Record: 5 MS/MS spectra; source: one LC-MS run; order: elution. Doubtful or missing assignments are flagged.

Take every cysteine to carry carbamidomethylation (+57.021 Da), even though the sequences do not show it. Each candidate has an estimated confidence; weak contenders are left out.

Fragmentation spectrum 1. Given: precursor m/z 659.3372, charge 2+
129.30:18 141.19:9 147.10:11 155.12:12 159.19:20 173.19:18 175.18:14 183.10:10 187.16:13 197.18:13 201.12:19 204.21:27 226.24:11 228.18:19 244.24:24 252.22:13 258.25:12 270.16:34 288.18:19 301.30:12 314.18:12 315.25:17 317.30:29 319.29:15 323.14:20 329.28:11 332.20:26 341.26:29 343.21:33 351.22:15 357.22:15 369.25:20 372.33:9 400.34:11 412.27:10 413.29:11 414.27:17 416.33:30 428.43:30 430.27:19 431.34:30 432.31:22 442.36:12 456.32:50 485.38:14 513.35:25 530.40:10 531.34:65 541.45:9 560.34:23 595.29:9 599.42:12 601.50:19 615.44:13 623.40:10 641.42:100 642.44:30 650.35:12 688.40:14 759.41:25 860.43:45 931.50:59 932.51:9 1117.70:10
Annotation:
ion	m/z
y(9)+	931.50
y(8)+	860.43
b(3)-H2O+	270.16
y(4)+	431.34
y(2)+	204.21
y(3)+	332.20
y(7)+	759.41
y(5)+	560.34
b(4)-H2O+	369.25
a(5)+	430.27
b(3)+	288.18
b(2)+	201.12
a(2)+	173.19
y(4)-NH3+	414.27
y(6)+	688.40
y(2)-NH3+	187.16
y(3)-H2O+	314.18
parent-H2O++	650.35
y(1)+	147.10
y(4)-H2O+	413.29
b(2)-H2O+	183.10
y(11)+	1117.70
y(9)+ iso1	932.51
Ranking:
* EASVATAQQ(+0.98)VQGK: probable, 90%
* EASVATAQ(+0.98)QVQGK: outside chance, 10%

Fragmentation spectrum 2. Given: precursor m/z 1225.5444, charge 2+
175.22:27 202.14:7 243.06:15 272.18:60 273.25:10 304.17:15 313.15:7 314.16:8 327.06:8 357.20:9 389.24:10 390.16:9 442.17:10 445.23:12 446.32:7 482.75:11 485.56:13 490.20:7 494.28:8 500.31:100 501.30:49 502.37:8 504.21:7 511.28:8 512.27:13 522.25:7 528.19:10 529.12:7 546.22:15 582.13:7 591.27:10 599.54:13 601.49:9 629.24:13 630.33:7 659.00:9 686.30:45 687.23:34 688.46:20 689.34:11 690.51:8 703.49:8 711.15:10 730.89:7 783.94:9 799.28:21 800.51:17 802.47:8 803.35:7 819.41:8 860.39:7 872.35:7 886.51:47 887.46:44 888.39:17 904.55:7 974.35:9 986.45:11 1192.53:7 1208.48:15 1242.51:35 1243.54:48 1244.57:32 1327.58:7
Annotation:
ion	m/z
y(4)+	500.31
y(8)+	886.51
y(6)+	686.30
y(11)+	1242.51
y(1)+	175.22
y(7)+	799.28
b(10)+	1208.48
b(5)+	546.22
y(2)+	304.17
y(5)+	629.24
b(4)+	445.23
b(5)-H2O+	528.19
b(7)-NH3+	802.47
b(7)+	819.41
b(3)-NH3+	314.16
b(2)+	202.14
y(5)+ iso1	630.33
b(3)-H2O+	313.15
Ranking:
* SNQ(+0.98)NTCINQM(+15.99)PCVSLGEPVER: uncertain, 45%
* SN(+0.98)QNTCINQM(+15.99)PCVSLGEPVER: outside chance, 25%
* SNQN(+0.98)TCINQM(+15.99)PCVSLGEPVER: outside chance, 25%

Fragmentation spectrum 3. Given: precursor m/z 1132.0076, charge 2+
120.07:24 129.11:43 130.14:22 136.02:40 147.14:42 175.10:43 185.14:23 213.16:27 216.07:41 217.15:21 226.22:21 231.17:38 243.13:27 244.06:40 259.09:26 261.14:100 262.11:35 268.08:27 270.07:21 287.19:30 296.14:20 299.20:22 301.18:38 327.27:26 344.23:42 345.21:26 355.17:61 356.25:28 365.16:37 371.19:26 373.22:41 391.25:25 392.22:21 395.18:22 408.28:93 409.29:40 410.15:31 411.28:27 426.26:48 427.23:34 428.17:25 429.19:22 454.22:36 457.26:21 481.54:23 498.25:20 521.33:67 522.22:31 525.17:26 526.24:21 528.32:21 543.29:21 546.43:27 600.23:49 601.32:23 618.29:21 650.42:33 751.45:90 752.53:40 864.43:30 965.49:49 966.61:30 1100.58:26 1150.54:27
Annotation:
ion	m/z
y(2)+	261.14
y(3)+	408.28
y(6)+	751.45
y(4)+	521.33
y(8)+	965.49
b(6)+	600.23
y(1)-H2O+	129.11
y(1)+	147.14
y(6)+ iso1	752.53
immonium Y	136.02
b(2)+	231.17
y(5)+	650.42
y(4)+ iso1	522.22
y(8)+ iso1	966.61
y(7)+	864.43
b(2)-H2O+	213.16
y(2)-H2O+	243.13
b(5)-H2O+	525.17
y(3)-NH3+	391.25
immonium F	120.07
b(6)+ iso1	601.32
b(4)+	429.19
b(5)+	543.29
Ranking:
* ETTN(-17.03)NGQEDYYTITELFNK: uncertain, 45%
* ETTNN(-17.03)GQEDYYTITELFNK: outside chance, 30%

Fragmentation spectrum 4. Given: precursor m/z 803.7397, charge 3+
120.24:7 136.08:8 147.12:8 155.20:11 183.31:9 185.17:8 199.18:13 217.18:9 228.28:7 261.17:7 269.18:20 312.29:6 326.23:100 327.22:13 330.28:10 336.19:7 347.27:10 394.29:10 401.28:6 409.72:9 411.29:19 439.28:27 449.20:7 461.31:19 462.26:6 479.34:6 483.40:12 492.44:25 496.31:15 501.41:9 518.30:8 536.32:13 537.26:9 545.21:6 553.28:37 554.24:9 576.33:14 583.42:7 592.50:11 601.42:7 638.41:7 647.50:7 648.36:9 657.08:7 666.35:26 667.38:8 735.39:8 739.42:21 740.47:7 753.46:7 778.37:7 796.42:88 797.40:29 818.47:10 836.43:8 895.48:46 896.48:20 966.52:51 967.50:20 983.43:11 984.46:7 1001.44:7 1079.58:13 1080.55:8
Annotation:
ion	m/z
b(4)+	326.23
y(7)+	796.42
y(9)+	966.52
y(8)+	895.48
b(7)+	553.28
y(7)+ iso1	797.40
b(5)+	439.28
b(8)+	666.35
y(6)+	739.42
y(8)+ iso1	896.48
y(9)+ iso1	967.50
b(3)+	269.18
y(4)+	461.31
a(5)+	411.29
b(6)+	496.31
y(5)+	576.33
y(10)+	1079.58
b(7)-NH3+	536.32
b(2)+	155.20
b(13)-H2O++	592.50
b(11)-H2O+	983.43
y(3)+	347.27
y(3)-NH3+	330.28
y(12)++ or b(8)-H2O+	648.36
b(11)++	501.41
b(7)+ iso1	554.24
b(8)+ iso1	667.38
b(9)-H2O+	735.39
immonium Y	136.08
y(1)+	147.12
y(10)+ iso1	1080.55
a(8)+	638.41
b(9)+	753.46
b(13)++	601.42
y(6)+ iso1	740.47
b(14)-H2O++	657.08
b(11)+	1001.44
b(6)-NH3+	479.34
y(4)+ iso1	462.26
Ranking:
* (+26.02)-AGNGLGGLSTM(+15.99)LSEIAVGYDNSLK: probable, 85%

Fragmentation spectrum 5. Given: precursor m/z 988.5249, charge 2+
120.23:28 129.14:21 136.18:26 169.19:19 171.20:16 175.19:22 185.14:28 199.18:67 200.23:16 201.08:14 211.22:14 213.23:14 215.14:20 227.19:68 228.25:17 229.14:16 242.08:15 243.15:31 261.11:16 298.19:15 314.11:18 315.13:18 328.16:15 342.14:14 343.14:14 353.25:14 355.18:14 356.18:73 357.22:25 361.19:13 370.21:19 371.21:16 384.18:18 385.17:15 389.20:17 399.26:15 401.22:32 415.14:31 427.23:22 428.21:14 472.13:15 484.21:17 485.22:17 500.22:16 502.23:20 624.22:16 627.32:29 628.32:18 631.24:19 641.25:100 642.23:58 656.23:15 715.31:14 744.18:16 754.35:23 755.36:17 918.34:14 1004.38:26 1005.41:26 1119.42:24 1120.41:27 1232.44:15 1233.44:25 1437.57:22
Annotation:
ion	m/z
y(5)+	641.25
b(3)+	356.18
b(2)+	227.19
a(2)+	199.18
y(3)+	401.22
immonium F	120.23
y(8)+	1004.38
immonium Y	136.18
b(3)+ iso1	357.22
y(9)+	1119.42
y(6)+	754.35
y(1)+	175.19
y(3)-NH3+	384.18
b(7)+	744.18
y(5)-NH3+	624.22
y(10)+	1232.44
a(3)+	328.16
Ranking:
* IIELAGFLDSYIPE(+14.02)PER: favoured, 70%
* IIELAGFLDSYIPEPE(+14.02)R: outside chance, 15%

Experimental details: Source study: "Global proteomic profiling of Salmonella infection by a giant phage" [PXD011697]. The sample is from Salmonella phage SPN3US. Experimental condition: material: cells; medium: M9CA medium with glucose. Digestion of the proteins employed trypsin. The peptides were measured on Orbitrap Fusion Lumos. Expect fragment mass errors of up to 0.5 m/z.